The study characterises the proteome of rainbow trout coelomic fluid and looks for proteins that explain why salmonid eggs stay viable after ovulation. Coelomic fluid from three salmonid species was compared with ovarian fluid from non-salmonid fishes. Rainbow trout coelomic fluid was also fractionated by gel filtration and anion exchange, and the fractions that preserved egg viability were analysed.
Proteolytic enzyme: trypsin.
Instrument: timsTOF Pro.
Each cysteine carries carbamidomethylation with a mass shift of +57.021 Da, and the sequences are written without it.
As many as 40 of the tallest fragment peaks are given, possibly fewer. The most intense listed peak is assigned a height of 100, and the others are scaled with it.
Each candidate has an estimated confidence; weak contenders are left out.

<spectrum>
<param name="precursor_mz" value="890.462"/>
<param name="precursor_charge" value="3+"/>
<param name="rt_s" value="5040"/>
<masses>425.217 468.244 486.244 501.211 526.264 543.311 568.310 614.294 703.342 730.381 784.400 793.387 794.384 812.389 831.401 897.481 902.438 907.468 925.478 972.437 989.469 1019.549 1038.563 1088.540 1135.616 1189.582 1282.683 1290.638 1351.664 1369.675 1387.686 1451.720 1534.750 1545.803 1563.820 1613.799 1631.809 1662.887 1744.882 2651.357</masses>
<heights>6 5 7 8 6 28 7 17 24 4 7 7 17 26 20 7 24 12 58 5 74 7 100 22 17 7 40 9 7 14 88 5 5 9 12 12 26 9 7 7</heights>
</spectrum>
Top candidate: IPGMSQPTILPFPTTVSAQCPAEVK
Est. probability: 0.99
PTMs: only the fixed ones | Molecular formula: C119H193N29O36S2 | Share of listed intensity explained: 90% | Bonds covered: 14 of 24 | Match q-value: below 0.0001 | Observed mass: 2668.364 Da
Peak labels: y5 543.31, y6 703.34, y7 831.40, y8 902.44, y9 989.47, y10 1088.54, y11 1189.58, y12 1290.64, y13 1387.69, y14 1534.75, y15 1631.81, y16 1744.88, b6 614.29, b8 812.39, b9 925.48, b10 1038.56, b11 1135.62, b12 1282.68, y9-NH3 972.44, y13-H2O 1369.68, y15-H2O 1613.80, b8-H2O 794.38, b9-H2O 907.47, b15-H2O 1563.82, b16-H2O 1662.89, a8 784.40, a9 897.48, int PGMSQ 501.21